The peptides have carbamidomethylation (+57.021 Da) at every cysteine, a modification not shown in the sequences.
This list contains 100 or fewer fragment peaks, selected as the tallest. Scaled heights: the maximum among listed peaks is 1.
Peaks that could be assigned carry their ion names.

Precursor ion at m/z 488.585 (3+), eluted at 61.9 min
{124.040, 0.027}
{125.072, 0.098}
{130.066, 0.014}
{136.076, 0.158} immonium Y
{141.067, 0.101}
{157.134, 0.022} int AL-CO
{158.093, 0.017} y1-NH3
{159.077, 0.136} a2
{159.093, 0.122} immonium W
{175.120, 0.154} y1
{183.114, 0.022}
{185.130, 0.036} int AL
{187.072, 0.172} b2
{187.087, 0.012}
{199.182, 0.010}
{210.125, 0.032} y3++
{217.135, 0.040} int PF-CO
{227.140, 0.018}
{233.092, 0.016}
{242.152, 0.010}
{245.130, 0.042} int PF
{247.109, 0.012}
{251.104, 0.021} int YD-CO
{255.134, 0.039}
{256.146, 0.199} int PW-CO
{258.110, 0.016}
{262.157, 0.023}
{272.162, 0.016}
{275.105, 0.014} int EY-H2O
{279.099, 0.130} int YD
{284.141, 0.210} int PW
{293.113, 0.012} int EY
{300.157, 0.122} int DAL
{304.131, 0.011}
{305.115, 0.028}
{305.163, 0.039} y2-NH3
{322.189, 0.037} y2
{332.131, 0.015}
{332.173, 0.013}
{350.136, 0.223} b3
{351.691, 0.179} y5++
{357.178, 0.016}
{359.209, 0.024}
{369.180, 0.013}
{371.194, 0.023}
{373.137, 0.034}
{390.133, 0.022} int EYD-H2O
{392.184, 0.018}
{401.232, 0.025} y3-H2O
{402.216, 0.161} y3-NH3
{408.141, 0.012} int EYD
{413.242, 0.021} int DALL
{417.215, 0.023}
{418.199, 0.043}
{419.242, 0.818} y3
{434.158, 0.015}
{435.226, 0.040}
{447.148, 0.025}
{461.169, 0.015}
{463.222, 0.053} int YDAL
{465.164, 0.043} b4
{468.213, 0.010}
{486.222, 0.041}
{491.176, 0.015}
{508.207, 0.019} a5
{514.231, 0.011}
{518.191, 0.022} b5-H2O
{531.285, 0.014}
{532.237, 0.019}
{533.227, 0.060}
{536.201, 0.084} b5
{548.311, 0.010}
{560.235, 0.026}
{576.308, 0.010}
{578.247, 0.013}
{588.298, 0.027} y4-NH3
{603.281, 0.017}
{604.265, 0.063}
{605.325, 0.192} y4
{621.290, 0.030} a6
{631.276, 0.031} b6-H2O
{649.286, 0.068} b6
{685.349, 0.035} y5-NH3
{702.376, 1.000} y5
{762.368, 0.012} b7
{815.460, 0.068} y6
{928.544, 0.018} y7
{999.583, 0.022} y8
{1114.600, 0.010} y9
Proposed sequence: GEYDALLPWPFR - 99%
PTMs: none
Calculated mass: 1462.7245 Da
Explained intensity: 82%
Bond coverage: 10 of 11
Protein: TNF receptor-associated factor 1 (TRAF1, Q13077)
Protein's organism: Homo sapiens
Precursor neutral mass: 1462.733 Da
Stretches of unproven order: G1-E2

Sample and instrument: Derived from Homo sapiens. Proteins were subjected to digestion with trypsin. Dissociation method: HCD.